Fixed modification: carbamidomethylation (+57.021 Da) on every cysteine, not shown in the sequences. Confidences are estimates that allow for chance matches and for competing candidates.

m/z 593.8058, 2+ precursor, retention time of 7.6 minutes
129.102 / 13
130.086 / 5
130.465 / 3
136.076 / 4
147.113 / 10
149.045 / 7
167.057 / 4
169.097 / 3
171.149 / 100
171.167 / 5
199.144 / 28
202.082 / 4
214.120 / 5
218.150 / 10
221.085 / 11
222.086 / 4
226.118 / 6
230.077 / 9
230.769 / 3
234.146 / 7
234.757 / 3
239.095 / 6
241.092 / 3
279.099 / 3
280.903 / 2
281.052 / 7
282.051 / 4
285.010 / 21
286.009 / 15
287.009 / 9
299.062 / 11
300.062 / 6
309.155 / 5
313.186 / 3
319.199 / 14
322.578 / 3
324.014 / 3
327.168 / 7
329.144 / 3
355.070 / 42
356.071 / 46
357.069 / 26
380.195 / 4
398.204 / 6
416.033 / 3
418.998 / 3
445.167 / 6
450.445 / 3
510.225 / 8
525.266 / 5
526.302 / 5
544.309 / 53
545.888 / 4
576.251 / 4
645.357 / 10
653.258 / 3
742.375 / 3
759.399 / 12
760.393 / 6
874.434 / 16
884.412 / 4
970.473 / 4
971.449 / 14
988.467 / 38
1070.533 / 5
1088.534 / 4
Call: VVNDNTPQTAK (99%)
PTMs: none; Theoretical neutral mass: 1185.5990 Da; Precursor error: -1.6 ppm; Explained intensity: 55%; Bonds covered: 8 of 10; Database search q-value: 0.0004; Stretches of unproven order: P7-Q8
Peak labels: {"171.149": "a2", "544.309": "y5", "988.467": "y9", "199.144": "b2", "874.434": "y8", "971.449": "y9-NH3", "319.199": "y3", "129.102": "y1-H2O", "759.399": "y7", "218.150": "y2", "147.113": "y1", "645.357": "y6", "230.077": "internal-ND", "327.168": "internal-TPQ", "226.118": "internal-PQ", "445.167": "internal-NDNT", "398.204": "internal-PQTA", "130.086": "y1-NH3", "214.120": "internal-VN", "526.302": "y5-H2O", "309.155": "internal-TPQ-H2O", "202.082": "internal-ND-CO", "742.375": "y7-NH3", "329.144": "internal-VND", "313.186": "b3"}

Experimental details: The protease here was trypsin. Setup: Orbitrap Exploris 240, HCD.